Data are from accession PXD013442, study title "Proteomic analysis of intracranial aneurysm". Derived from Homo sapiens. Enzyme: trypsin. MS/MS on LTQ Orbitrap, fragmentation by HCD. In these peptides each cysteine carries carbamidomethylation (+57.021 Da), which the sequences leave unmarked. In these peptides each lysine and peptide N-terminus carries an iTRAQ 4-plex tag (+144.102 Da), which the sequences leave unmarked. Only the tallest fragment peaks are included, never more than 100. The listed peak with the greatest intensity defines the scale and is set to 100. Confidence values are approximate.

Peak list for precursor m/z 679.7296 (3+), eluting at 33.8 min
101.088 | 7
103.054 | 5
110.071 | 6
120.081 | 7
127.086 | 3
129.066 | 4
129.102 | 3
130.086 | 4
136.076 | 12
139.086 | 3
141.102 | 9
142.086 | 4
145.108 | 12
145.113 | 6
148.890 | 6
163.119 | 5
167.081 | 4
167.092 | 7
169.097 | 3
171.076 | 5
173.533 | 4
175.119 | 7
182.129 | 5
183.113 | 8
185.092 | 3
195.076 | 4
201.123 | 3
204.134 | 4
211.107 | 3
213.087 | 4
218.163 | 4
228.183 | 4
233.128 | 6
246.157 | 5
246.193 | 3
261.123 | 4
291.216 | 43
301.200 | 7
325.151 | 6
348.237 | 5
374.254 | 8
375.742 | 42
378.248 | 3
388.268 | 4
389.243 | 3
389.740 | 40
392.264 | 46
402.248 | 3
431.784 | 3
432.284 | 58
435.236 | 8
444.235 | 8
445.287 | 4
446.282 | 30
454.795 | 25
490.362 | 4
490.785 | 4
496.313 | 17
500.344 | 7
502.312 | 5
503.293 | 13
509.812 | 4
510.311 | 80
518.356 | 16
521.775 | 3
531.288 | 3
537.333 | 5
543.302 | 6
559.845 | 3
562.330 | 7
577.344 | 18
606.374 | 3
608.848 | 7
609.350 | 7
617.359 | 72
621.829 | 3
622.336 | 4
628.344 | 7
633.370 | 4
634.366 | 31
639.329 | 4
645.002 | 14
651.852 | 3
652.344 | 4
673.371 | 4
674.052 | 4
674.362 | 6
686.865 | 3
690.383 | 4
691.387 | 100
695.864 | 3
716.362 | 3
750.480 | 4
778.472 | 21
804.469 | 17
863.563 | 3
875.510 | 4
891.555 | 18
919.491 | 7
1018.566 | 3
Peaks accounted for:
mz,ion
136.08,Imm-Y
145.11,whole tag
218.16,a1
233.13,int(PY-CO)
246.16,b1
261.12,int(PY)
291.22,y1
374.25,y2-H2O
389.74,b4++
392.26,y2
446.28,b5++
490.36,a2
500.34,b2-H2O
502.31,y3-H2O
503.29,y3-NH3
510.31,b6++
518.36,b2
559.85,b7++
577.34,y4
608.85,b8-NH3++
609.35,b8-NH3++ M+1
617.36,b8++
634.37,y5
673.37,y6-H2O
674.05,prec-NH3+++
674.36,y6-NH3
691.39,y6
716.36,int(PYIQVD)
750.48,a4
778.47,b4
804.47,y7
863.56,a5
891.56,b5
919.49,y8
1018.57,y9
Best match: TKPYIQVDIGGGQTK (0.99)
Modified residues: only the fixed ones | Elemental formula: C83[13C]9H153N22[15N]3O26 | Precursor mass error: +1.9 ppm | Explained intensity: 61% | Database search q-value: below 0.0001 | Protein: Endoplasmic reticulum chaperone BiP (HSPA5, P11021) | Taxon: Homo sapiens | Observed mass: 2036.167 Da